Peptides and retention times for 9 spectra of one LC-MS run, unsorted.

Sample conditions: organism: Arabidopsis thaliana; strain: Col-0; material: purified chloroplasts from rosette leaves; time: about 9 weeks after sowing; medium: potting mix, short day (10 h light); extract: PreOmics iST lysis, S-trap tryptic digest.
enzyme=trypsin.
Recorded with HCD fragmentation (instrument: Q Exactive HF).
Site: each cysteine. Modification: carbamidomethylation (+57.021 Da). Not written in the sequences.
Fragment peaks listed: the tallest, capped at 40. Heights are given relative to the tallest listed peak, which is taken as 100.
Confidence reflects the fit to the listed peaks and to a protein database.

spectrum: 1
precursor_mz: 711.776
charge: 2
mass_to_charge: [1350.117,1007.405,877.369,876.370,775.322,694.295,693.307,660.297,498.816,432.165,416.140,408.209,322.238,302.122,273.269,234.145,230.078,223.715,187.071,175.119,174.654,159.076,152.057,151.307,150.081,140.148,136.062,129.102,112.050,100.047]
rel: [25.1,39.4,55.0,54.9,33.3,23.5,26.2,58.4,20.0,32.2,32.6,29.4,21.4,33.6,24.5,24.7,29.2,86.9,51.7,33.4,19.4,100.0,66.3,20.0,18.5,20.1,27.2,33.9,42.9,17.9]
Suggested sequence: DANDMTDHDSSSK 0.99
Matched peaks: 234.145 -> y2, 408.209 -> y4, 660.297 -> y6, 775.322 -> y7, 876.370 -> y8, 1007.405 -> y9, 187.071 -> b2, 416.140 -> b4, 129.102 -> y1-H2O, 159.076 -> a2, 877.369 -> y8 isotope
Eluted at 7.5 min

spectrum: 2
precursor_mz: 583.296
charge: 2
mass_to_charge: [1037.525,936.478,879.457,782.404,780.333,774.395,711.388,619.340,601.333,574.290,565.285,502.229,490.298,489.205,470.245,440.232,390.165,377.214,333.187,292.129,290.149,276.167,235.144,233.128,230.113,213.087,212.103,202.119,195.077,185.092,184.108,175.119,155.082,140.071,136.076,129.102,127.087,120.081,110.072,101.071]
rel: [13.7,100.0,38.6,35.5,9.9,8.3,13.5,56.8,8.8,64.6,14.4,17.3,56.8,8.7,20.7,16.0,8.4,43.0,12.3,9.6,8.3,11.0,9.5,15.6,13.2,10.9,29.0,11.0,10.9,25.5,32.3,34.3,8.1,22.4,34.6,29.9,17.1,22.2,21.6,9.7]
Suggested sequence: QTGPYEITTR 0.99
Matched peaks: 175.119 -> y1, 276.167 -> y2, 377.214 -> y3, 490.298 -> y4, 619.340 -> y5, 782.404 -> y6, 879.457 -> y7, 440.232 -> y7++, 936.478 -> y8, 1037.525 -> y9, 230.113 -> b2, 601.333 -> y5-H2O, 212.103 -> b2-H2O, 213.087 -> b2-NH3, 101.071 -> a1, 202.119 -> a2, 574.290 -> prec-H2O++, 127.087 -> internal-GP-CO, 155.082 -> internal-GP, 390.165 -> internal-PYE, 136.076 -> imm. Y
Eluted at 34.3 min

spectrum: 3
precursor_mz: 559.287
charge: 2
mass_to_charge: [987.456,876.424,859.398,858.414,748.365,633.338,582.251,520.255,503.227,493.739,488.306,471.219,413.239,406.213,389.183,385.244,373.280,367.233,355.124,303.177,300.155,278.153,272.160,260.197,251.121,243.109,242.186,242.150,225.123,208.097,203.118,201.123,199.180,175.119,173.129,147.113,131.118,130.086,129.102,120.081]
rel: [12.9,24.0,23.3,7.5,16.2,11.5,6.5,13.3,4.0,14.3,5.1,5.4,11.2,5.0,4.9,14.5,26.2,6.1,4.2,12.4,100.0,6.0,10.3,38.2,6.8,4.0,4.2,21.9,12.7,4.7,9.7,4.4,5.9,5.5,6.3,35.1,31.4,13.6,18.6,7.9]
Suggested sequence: LQQDLNQMK 0.99
Matched peaks: 147.113 -> y1, 278.153 -> y2, 406.213 -> y3, 520.255 -> y4, 633.338 -> y5, 748.365 -> y6, 876.424 -> y7, 242.150 -> b2, 129.102 -> y1-H2O, 130.086 -> y1-NH3, 389.183 -> y3-NH3, 503.227 -> y4-NH3, 858.414 -> y7-H2O, 859.398 -> y7-NH3, 987.456 -> y8-NH3, 493.739 -> y8-H2O++, 225.123 -> b2-NH3, 471.219 -> internal-QDLN
Eluted at 25.3 min

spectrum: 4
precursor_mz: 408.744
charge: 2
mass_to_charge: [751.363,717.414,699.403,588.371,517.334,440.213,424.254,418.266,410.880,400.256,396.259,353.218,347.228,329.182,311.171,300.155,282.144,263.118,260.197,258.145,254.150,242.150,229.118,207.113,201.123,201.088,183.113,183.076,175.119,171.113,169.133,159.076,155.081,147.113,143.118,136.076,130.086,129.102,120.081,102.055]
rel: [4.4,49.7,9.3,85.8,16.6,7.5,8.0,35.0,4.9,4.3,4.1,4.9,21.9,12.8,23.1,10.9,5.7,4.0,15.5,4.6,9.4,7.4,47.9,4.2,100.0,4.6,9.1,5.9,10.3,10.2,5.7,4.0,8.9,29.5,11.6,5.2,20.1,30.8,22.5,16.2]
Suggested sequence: VEAVASIK 0.99
Matched peaks: 147.113 -> y1, 260.197 -> y2, 347.228 -> y3, 418.266 -> y4, 517.334 -> y5, 588.371 -> y6, 717.414 -> y7, 229.118 -> b2, 300.155 -> b3, 129.102 -> y1-H2O, 130.086 -> y1-NH3, 400.256 -> y4-H2O, 699.403 -> y7-H2O, 282.144 -> b3-H2O, 201.123 -> a2, 143.118 -> internal-AV-CO, 159.076 -> internal-AS, 171.113 -> internal-AV, 183.076 -> internal-EA-H2O, 201.088 -> internal-EA, 242.150 -> internal-AVA, 258.145 -> internal-VAS, 329.182 -> internal-AVAS, 102.055 -> imm. E
Eluted at 25.2 min

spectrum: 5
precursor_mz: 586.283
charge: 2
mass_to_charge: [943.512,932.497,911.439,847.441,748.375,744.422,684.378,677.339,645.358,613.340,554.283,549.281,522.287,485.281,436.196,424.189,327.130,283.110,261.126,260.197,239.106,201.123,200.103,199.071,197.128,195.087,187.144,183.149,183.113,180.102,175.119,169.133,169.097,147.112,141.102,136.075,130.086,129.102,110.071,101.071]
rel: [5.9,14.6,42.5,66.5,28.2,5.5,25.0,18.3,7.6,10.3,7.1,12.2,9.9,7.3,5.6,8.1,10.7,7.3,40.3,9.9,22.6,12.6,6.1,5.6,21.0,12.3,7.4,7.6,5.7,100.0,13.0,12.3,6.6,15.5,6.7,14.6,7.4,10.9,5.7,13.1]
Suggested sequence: LM(ox)YAQLM(ox)NR 0.99
Matched peaks: 175.119 -> y1, 436.196 -> y3, 549.281 -> y4, 677.339 -> y5, 748.375 -> y6, 911.439 -> y7, 261.126 -> b2, 424.189 -> b3, 485.281 -> y4-CH4SO, 613.340 -> y5-CH4SO, 684.378 -> y6-CH4SO, 847.441 -> y7-CH4SO, 197.128 -> b2-CH4SO, 554.283 -> prec-CH4SO++, 101.071 -> imm. Q, 136.075 -> imm. Y
Eluted at 37.8 min

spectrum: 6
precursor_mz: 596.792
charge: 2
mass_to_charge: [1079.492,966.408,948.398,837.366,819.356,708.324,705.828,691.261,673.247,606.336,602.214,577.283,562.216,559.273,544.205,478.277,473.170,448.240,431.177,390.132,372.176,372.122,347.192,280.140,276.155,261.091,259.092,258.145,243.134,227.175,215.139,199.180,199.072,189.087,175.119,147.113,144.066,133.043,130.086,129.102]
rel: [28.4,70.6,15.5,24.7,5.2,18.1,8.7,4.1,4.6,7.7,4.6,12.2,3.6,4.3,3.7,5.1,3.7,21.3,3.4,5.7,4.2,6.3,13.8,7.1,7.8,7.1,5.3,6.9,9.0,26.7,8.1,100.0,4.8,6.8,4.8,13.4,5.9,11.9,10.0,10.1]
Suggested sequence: ILEEMETAEK 0.99
Matched peaks: 147.113 -> y1, 276.155 -> y2, 347.192 -> y3, 448.240 -> y4, 577.283 -> y5, 708.324 -> y6, 837.366 -> y7, 966.408 -> y8, 1079.492 -> y9, 227.175 -> b2, 129.102 -> y1-H2O, 130.086 -> y1-NH3, 258.145 -> y2-H2O, 559.273 -> y5-H2O, 280.140 -> y5-H2O++, 819.356 -> y7-H2O, 948.398 -> y8-H2O, 199.180 -> a2, 215.139 -> internal-LE-CO, 243.134 -> internal-LE, 259.092 -> internal-EE, 261.091 -> internal-EM, 372.122 -> internal-EEM-H2O, 372.176 -> internal-LEE, 390.132 -> internal-EEM, 431.177 -> internal-ETAE
Eluted at 39.9 min

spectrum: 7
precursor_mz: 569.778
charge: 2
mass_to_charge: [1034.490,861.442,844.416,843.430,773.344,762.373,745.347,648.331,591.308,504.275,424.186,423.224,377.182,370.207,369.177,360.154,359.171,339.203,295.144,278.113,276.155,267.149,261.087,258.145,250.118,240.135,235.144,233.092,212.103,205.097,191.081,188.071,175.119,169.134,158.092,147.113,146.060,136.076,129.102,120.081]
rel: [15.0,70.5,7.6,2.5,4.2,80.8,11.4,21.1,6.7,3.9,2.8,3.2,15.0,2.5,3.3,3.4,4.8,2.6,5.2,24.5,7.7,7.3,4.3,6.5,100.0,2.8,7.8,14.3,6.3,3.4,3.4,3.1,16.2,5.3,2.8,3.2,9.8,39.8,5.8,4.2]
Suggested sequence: NYVNGSTVER 0.99
Matched peaks: 175.119 -> y1, 504.275 -> y4, 591.308 -> y5, 648.331 -> y6, 762.373 -> y7, 861.442 -> y8, 278.113 -> b2, 377.182 -> b3, 158.092 -> y1-NH3, 745.347 -> y7-NH3, 843.430 -> y8-H2O, 844.416 -> y8-NH3, 261.087 -> b2-NH3, 359.171 -> b3-H2O, 360.154 -> b3-NH3, 250.118 -> a2, 136.076 -> imm. Y
Eluted at 17.2 min

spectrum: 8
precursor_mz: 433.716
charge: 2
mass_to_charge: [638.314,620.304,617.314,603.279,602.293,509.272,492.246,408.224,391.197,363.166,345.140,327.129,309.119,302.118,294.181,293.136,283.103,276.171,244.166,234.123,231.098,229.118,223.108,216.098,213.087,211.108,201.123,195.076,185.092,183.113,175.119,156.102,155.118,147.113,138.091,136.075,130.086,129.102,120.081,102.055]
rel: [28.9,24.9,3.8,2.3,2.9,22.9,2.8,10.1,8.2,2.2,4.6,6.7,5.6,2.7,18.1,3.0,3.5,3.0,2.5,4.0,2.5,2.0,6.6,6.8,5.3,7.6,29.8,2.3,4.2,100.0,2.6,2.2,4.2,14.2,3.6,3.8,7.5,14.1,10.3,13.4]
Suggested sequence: EVETNFK 0.99
Matched peaks: 147.113 -> y1, 294.181 -> y2, 408.224 -> y3, 509.272 -> y4, 638.314 -> y5, 229.118 -> b2, 129.102 -> y1-H2O, 130.086 -> y1-NH3, 276.171 -> y2-H2O, 391.197 -> y3-NH3, 492.246 -> y4-NH3, 620.304 -> y5-H2O, 211.108 -> b2-H2O, 102.055 -> a1, 201.123 -> a2, 213.087 -> internal-ET-H2O, 216.098 -> internal-TN, 231.098 -> internal-ET, 327.129 -> internal-ETN-H2O, 345.140 -> internal-ETN, 363.166 -> internal-TNF, 120.081 -> imm. F
Eluted at 17.4 min

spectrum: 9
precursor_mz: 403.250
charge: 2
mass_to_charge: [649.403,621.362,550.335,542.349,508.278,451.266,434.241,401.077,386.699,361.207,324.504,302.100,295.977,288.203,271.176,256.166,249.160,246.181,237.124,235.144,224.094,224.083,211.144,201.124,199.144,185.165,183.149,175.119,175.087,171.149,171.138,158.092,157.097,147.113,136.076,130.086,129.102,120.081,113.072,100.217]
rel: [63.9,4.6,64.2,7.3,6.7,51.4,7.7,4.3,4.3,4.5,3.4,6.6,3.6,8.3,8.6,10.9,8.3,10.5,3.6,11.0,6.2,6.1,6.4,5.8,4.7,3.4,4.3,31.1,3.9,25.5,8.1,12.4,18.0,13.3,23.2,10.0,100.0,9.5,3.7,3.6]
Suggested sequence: GVVVYLR 0.99
Matched peaks: 175.119 -> y1, 288.203 -> y2, 451.266 -> y3, 550.335 -> y4, 649.403 -> y5, 157.097 -> b2, 256.166 -> b3, 158.092 -> y1-NH3, 271.176 -> y2-NH3, 434.241 -> y3-NH3, 129.102 -> a2, 171.149 -> internal-VV-CO, 199.144 -> internal-VV, 136.076 -> imm. Y
Eluted at 57.0 min